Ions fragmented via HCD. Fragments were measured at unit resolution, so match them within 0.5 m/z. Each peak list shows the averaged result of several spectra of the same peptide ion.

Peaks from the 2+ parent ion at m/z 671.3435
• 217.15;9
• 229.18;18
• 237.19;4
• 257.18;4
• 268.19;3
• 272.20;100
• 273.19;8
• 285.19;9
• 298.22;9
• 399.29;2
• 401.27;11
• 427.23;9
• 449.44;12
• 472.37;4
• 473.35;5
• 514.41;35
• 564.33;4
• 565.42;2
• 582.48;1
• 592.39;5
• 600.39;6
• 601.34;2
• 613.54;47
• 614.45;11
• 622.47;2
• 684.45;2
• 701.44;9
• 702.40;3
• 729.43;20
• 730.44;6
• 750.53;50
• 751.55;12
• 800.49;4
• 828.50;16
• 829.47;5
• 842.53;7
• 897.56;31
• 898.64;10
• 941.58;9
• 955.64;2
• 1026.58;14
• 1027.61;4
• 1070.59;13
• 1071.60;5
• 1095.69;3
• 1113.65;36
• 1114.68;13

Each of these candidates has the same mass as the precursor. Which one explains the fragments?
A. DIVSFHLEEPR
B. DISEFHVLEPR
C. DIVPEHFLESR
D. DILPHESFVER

Answer: B, DISEFHVLEPR. For the b and y ions, the match counts are 7 for A, 15 for B, 3 for C and 3 for D.

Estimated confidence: confident, 99%
Peak labels: {"b2": 229.18, "y2": 272.20, "b3-H2O": 298.22, "y3": 401.27, "b4-H2O": 427.23, "y7 2+": 449.44, "y4": 514.41, "a5": 564.33, "b5": 592.39, "y5": 613.54, "y5 isotope": 614.45, "a6": 701.44, "b6": 729.43, "b6 isotope": 730.44, "y6": 750.53, "y6 isotope": 751.55, "a7": 800.49, "b7": 828.50, "b7 isotope": 829.47, "y7": 897.56, "y7 isotope": 898.64, "b8": 941.58, "y8": 1026.58, "y8 isotope": 1027.61, "b9": 1070.59, "b9 isotope": 1071.60, "y9-H2O": 1095.69, "y9": 1113.65, "y9 isotope": 1114.68}